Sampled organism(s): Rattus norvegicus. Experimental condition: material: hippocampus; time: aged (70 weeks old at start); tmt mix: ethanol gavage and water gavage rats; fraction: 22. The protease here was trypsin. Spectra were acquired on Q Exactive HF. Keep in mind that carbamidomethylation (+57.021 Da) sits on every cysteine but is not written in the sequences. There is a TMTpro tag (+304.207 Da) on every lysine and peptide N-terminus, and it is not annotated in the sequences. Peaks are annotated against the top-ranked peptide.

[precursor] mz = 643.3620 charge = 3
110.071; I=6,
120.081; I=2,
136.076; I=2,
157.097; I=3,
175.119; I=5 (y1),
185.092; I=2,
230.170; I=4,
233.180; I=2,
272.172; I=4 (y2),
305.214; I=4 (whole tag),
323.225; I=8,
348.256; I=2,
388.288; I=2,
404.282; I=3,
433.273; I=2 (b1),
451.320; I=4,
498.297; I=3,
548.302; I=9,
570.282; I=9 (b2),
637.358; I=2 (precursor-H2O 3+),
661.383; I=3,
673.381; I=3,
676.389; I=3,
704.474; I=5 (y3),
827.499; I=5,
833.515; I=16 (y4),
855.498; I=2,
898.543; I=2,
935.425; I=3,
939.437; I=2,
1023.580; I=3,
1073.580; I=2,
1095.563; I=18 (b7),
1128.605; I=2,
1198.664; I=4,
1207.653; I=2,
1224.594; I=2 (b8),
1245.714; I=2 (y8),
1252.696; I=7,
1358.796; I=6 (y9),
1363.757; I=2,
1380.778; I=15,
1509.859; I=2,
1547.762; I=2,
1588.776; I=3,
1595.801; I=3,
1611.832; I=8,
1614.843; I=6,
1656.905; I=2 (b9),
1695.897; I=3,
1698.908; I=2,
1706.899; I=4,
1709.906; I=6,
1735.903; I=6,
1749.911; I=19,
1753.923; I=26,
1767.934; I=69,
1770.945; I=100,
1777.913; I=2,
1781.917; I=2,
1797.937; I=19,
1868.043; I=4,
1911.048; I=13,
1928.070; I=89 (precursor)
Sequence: QDLPSLDEKPR, carrying a sodium ion in place of a proton (+21.982 Da) at an undetermined site (tentative, 40%)